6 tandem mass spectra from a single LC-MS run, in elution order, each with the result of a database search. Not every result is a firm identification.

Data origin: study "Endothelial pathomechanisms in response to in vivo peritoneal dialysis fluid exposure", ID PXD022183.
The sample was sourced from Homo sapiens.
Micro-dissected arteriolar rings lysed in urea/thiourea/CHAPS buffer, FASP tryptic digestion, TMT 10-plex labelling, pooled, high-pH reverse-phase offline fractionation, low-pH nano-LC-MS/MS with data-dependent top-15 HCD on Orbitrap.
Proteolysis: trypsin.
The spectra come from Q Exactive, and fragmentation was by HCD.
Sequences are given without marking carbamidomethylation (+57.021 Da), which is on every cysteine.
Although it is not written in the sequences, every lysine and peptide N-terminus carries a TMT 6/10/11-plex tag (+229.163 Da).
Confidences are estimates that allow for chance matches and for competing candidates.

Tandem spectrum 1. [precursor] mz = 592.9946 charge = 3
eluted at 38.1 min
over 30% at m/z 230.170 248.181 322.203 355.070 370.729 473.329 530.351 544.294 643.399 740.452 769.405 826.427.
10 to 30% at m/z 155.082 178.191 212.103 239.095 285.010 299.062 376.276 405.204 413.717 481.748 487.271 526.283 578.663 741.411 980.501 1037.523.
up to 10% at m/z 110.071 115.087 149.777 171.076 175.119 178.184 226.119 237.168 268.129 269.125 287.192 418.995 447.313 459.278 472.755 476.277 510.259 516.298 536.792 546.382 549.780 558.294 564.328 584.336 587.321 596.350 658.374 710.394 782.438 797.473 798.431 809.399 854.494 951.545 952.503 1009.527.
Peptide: GP[Oxidation]SGPQGPGGPP[Oxidation]GPK
Estimated confidence: more likely than not
Lower-ranked matches: none
Measured neutral mass: 1775.962 Da
Fragment ions:
internal GP 155.082
internal P[Oxidation]G 171.076
internal GPG 212.103
internal PQ 226.119
whole tag 230.170
y2++ 237.168
internal GPP[Oxidation] 268.129
internal GPGG 269.125
b1 287.192
y4++ 322.203
y5++ 370.729
y1 376.276
a3 459.278
y2 473.329
y8++ 476.277
b3 487.271
a4 516.298
b4-H2O 526.283
y3 530.351
b4 544.294
precursor-NH3+++ 587.321
y4 643.399
y5 740.452
a6 741.411
b6 769.405
y6 797.473
a7 798.431
b7-NH3 809.399
b7 826.427
y7 854.494
y8 951.545
a9 952.503
b9 980.501
a10 1009.527
b10 1037.523

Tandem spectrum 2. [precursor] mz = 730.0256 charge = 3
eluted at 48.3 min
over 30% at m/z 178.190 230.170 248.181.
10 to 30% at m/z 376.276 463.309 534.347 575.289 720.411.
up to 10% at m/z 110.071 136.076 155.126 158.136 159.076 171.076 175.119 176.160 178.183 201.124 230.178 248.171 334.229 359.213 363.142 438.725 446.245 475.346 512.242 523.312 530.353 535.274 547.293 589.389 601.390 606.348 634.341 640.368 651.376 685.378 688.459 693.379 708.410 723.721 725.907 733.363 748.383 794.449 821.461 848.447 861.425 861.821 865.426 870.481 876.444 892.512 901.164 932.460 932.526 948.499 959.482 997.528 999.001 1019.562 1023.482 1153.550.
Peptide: SW[Dioxidation]VNQM[Oxidation]ESQTGEASK
Estimated confidence: highly likely
Lower-ranked matches: none
Modifications: dioxidation on W2 and oxidation on M6 | Molecular formula: C85[13C]8H148N22[15N]2O34S | Explained intensity: 31% | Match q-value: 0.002 | Measured neutral mass: 2187.055 Da
Fragment ions:
whole tag 230.170
y1 376.276
y2 463.309
y3 534.347
b2 535.274
a3 606.348
b3 634.341
y5 720.411
b4 748.383
y6 821.461
a5 848.447
b5 876.444
b6-CH4SO 959.482
b6 1023.482

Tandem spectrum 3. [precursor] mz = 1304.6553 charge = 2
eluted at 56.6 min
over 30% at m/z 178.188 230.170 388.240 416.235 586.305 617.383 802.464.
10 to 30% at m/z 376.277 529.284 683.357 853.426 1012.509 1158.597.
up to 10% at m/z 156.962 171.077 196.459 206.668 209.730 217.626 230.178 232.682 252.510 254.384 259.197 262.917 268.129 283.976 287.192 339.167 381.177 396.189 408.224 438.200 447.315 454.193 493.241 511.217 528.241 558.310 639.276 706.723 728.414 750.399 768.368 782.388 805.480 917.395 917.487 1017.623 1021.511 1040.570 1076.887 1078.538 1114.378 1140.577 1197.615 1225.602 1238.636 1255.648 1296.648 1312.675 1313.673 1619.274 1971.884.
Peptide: GEP[Oxidation]GPP[Oxidation]GPAGFAGPP[Oxidation]GADGQP[Oxidation]GAK
Estimated confidence: more likely than not
Lower-ranked matches: none
Measured neutral mass: 2607.296 Da
Fragment ions:
internal P[Oxidation]G 171.077
whole tag 230.170
a1 259.197
internal P[Oxidation]GP 268.129
b1 287.192
internal P[Oxidation]GPA 339.167
y1 376.277
internal P[Oxidation]GPP[Oxidation] 381.177
a2 388.240
internal P[Oxidation]GPAG 396.189
b2 416.235
internal P[Oxidation]GPP[Oxidation]G 438.200
y2 447.315
internal PP[Oxidation]GAD 454.193
internal PP[Oxidation]GPAG 493.241
internal PP[Oxidation]GADG 511.217
b3 529.284
a4 558.310
b4 586.305
y4 617.383
b5 683.357
y5-NH3 728.414
y6 802.464
b7 853.426
y7 917.487
b9 1021.511
b10 1078.538
y10-H2O 1140.577
y10 1158.597
a11 1197.615
b11 1225.602
y11 1255.648
b12 1296.648
y12 1312.675

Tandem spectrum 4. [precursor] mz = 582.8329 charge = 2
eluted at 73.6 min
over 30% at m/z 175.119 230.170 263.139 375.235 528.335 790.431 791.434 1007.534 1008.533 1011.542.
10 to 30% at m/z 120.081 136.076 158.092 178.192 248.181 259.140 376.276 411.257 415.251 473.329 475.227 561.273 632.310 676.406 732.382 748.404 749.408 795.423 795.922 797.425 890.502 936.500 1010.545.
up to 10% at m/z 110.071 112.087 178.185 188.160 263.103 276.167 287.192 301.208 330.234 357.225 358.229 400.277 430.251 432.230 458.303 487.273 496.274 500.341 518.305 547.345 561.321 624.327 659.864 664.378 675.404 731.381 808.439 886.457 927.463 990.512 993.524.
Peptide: GAGLFDVTR
Estimated confidence: almost certain
Lower-ranked matches: none
Modifications: only the fixed ones | Molecular formula: C49[13C]4H86N13[15N]O15 | Explained intensity: 36% | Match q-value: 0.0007 | Measured neutral mass: 1163.651 Da
Fragment ions:
Imm-R-NH3 112.087
Imm-F 120.081
y1-NH3 158.092
y1 175.119
whole tag 230.170
y2-NH3 259.140
y2 276.167
b1 287.192
a2 330.234
y3-H2O 357.225
b2 358.229
y3 375.235
b3 415.251
a4 500.341
b4 528.335
b5 675.404
b6 790.431

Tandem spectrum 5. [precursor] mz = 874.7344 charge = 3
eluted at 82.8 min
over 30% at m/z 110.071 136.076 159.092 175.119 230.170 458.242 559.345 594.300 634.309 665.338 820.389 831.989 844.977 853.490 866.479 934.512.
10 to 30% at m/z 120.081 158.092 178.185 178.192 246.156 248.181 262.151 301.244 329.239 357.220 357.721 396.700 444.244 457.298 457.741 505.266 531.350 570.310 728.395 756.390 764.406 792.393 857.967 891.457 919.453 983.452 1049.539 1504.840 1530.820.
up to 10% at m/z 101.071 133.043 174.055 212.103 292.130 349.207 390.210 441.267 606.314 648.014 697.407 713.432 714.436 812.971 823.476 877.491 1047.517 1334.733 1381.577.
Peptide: AGM[Oxidation]EWYQTCSNN[Deamidated]GLVAGFQSR
Estimated confidence: almost certain
Lower-ranked matches: none
Modifications: oxidation on M3 and deamidation on N12 | Molecular formula: C109[13C]4H169N30[15N]O37S2 | Explained intensity: 45% | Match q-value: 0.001 | Measured neutral mass: 2621.181 Da
Fragment ions:
Imm-Q 101.071
Imm-F 120.081
Imm-C(cam) 133.043
Imm-Y 136.076
y1-NH3 158.092
Imm-W 159.092
y1 175.119
whole tag 230.170
y2 262.151
y3 390.210
b3-CH4SO 441.267
b3 505.266
b4-CH4SO 570.310
y5 594.300
a4 606.314
b4 634.309
y6 665.338
b5-CH4SO 756.390
y7 764.406
a5 792.393
b5 820.389
y8 877.491
b6-CH4SO 919.453
y9 934.512
b6 983.452
b7-CH4SO 1047.517
y10 1049.539

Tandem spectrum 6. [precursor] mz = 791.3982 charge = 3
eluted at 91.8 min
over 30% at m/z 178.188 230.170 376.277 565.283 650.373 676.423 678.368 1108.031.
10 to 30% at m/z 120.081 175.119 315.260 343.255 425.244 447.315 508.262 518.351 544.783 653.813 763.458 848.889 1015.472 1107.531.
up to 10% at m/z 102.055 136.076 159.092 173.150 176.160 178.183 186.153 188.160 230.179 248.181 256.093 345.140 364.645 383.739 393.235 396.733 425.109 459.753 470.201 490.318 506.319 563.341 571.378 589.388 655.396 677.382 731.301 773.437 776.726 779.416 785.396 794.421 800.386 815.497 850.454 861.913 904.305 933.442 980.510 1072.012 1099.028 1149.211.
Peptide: LYGSEAFATDFQDSAAAK plus a sodium ion in place of a proton (+21.982 Da), site not determined
Estimated confidence: highly likely
Lower-ranked matches: none
Measured neutral mass: 2371.173 Da
Fragment ions:
Imm-E 102.055
Imm-F 120.081
Imm-Y 136.076
whole tag 230.170
a1 315.260
b1 343.255
internal GSEA 345.140
y1 376.277
y2 447.315
b2 506.319
y3 518.351
y8++ 544.783
b3 563.341
y4-H2O 571.378
y4 589.388
b4 650.373
y5 676.423
b5 779.416
precursor-H2O+++ 785.396
b6 850.454
y14++ 861.913
y17++ 1015.472